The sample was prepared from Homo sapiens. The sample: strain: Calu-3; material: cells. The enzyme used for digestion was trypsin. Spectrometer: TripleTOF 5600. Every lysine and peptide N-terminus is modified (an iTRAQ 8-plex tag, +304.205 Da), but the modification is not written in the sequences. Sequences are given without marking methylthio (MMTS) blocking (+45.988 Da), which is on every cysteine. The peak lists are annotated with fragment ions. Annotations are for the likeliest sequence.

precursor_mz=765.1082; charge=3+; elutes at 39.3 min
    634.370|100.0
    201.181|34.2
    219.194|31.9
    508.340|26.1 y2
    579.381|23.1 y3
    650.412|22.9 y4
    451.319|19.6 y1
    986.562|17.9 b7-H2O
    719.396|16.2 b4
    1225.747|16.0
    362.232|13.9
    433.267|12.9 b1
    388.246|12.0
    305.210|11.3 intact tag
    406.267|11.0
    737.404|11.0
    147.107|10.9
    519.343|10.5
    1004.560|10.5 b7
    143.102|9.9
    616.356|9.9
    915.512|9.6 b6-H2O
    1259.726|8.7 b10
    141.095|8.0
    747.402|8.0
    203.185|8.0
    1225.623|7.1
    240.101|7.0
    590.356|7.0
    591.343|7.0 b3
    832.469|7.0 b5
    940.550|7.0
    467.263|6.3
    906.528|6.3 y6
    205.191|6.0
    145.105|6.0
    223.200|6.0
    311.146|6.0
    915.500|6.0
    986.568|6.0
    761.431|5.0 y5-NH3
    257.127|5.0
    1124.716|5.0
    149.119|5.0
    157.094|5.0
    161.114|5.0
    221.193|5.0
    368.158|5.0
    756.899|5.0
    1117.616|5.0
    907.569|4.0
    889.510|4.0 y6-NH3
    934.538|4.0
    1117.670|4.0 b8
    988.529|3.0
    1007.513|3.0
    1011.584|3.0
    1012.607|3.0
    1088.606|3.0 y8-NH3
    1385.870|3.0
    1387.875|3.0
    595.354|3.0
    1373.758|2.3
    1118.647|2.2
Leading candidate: QSAQLTALAAQQQAAGK [99%]
Calculated monoisotopic mass: 2292.3011 Da
Precursor mass error: +0.7 ppm
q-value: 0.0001
Protein: Synapse-associated protein 1 (SYAP1, Q96A49)
Species: Homo sapiens
Measured neutral mass: 2292.303 Da
Residues the ladder does not order: S2-A3, T6-A7